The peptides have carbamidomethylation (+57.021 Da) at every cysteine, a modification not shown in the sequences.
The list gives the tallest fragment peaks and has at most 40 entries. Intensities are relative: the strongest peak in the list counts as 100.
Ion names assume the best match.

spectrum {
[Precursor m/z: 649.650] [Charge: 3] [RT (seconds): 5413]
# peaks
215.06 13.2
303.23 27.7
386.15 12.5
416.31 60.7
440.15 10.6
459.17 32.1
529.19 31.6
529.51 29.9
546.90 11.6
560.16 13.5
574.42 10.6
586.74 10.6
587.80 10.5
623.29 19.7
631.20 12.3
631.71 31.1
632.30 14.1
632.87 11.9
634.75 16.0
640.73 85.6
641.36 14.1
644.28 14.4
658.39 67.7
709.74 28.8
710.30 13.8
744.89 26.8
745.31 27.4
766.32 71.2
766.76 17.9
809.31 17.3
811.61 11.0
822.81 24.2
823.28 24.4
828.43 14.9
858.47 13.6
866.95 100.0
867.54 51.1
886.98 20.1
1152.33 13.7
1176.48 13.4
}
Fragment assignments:
mz,ion
303.23,y2
416.31,y3
529.19,y4
658.39,y5
386.15,y6²⁺
828.43,y7
745.31,y12²⁺
809.31,y13²⁺
866.95,y14²⁺
215.06,b2
459.17,b4
560.16,b9²⁺
1176.48,b10
709.74,b12²⁺
766.32,b13²⁺
822.81,b14²⁺
886.98,b15²⁺
641.36,y5-NH3
Leading candidate: DVDEPREDYGLELLQR, almost certain, 99%
Share of listed intensity explained: 56%; Species: Prymnesium parvum

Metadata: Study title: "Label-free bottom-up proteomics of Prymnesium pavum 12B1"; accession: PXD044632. The sample was obtained from Prymnesium parvum. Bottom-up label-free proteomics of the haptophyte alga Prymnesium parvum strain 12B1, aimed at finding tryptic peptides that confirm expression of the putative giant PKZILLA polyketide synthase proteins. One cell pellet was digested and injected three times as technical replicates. Sample conditions: strain: 12B1; material: lyophilized cell pellet; extract: tryptic peptides (urea/SDS lysate). Cleavage enzyme: trypsin. Fragment spectra were generated by CID and measured on Orbitrap Fusion. The fragment scans are low resolution (about ±0.5 m/z).